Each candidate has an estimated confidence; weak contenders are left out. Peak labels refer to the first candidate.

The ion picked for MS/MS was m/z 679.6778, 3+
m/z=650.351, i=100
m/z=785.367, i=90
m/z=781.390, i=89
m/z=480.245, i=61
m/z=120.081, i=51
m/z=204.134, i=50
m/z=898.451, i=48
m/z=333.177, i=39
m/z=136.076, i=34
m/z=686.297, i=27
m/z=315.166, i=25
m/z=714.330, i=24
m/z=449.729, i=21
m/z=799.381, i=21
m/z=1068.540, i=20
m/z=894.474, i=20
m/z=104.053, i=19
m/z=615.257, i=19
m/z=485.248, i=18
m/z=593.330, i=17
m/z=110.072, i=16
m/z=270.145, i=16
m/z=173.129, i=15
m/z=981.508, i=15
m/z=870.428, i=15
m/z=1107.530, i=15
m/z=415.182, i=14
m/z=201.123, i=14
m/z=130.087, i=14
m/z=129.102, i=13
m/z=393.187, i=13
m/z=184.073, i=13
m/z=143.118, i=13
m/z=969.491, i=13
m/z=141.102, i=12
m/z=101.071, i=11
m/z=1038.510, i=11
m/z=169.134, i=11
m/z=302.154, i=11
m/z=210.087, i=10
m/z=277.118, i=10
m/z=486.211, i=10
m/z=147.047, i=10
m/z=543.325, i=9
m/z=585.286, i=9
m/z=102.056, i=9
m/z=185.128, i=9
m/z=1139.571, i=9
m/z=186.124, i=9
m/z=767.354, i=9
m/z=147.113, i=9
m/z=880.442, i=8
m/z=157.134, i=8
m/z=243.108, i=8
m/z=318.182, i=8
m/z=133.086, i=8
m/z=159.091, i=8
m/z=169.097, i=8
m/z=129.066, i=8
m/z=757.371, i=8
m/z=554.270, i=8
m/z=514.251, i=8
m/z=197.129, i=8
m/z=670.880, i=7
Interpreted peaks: {"E immonium": 102.056, "M immonium": 104.053, "F immonium": 120.081, "y1-H2O+": 129.102, "y1-NH3+": 130.087, "y1+": 147.113, "int(AL-CO)": 157.134, "a2+": 169.134, "int(SL-CO)": 173.129, "int(AL)": 185.128, "b2+": 197.129, "int(SL)": 201.123, "int(LMG)": 302.154, "y2-H2O+": 315.166, "int(GLF)": 318.182, "y2+": 333.177, "int(PSTE)": 415.182, "y3+": 480.245, "b5+": 514.251, "b6+": 585.286, "y4+": 593.330, "y5+": 650.351, "b7+": 714.330, "a8+": 757.371, "b8-H2O+": 767.354, "y6+": 781.390, "b8+": 785.367, "b9-H2O+": 880.442, "y7+": 894.474, "b9+": 898.451, "b10+": 969.491, "y8+": 981.508, "b11-H2O+": 1038.510, "y9+": 1068.540, "y10+": 1139.571}
Hits:
1. VPSTEAEALASSLMGLFE[Carbamidomethyl]K, probability 70%
Observed mass: 2036.012 Da

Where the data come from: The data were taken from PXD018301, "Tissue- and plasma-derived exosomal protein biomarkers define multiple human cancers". The study's record names Homo sapiens and Mus musculus. Sample details: strain: 4T1 (breast cancer cell line); material: exosomes from cell culture supernatant; extract: sequential ultracentrifugation, tryptic digest. The digest was prepared with trypsin. The experiment used HCD for fragmentation.